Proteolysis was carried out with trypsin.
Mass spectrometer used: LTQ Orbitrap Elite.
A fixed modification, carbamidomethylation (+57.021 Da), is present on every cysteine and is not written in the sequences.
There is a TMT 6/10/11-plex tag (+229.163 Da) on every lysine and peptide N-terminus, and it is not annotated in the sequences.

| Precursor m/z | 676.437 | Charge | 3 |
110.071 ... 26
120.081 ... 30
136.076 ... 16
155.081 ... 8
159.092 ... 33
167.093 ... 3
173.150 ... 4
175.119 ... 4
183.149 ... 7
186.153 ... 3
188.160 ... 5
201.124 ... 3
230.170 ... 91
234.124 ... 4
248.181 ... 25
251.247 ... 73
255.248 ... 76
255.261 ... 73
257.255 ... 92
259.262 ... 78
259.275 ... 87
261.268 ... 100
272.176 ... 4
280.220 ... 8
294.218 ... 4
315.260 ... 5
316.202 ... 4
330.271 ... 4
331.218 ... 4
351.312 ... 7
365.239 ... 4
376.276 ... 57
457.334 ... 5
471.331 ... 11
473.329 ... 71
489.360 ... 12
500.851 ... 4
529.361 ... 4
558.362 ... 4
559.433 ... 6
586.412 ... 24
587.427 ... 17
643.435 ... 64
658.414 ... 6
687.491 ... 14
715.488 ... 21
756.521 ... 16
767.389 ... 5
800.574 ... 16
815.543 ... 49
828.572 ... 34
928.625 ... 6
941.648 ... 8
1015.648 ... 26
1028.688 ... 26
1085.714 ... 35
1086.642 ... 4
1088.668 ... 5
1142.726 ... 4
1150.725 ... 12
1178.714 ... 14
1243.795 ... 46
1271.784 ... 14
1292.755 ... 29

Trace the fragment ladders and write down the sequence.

The 3+ precursor at m/z 676.437 corresponds to a neutral mass of 2026.289 Da.

y series from the C-terminal end, starting value H2O + H+ (19.018):
y1 376.276: +357.258 = K(+229.16)
y2 489.360: +113.084 = L/I
y3 586.412: +97.052 = P
y4 643.435: +57.023 = G
y5 756.521: +113.086 = L/I
y ion 1086.642: +330.121 = an unread stretch
Difference between MH+ and the last y ion: 940.65 = an unread stretch

Starting from a proton (1.007), the b series reads from the N-terminus:
b1 587.427: +586.420 = K(+229.16) with the terminal +229.16
b2 715.488: +128.061 = Q
b3 828.572: +113.084 = L/I
b4 941.648: +113.076 = L/I
b5 1028.688: +87.040 = S
b6 1085.714: +57.026 = G
b7 1271.784: +186.070 = W

The spectrum matches KQLLSGWIGPIK, whose calculated mass is 2026.291 Da. The mass differences alone cannot distinguish L from I.

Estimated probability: 0.99
Explained peaks:
376.276: y1
489.360: y2
586.412: y3
643.435: y4
756.521: y5
1086.642: y8
587.427: b1
294.218: b1(2+)
715.488: b2
828.572: b3
941.648: b4
471.331: b4(2+)
1028.688: b5
1085.714: b6
1271.784: b7
559.433: a1
687.491: a2
800.574: a3
1243.795: a7
159.092: imm(W)
230.170: tag ion
Probably mixed in: KLDLSYNFLPK, charge 3, m/z 675.75; its peaks: y2 473.329, b3 815.543, b4 928.625, b6 1178.714, b7 1292.755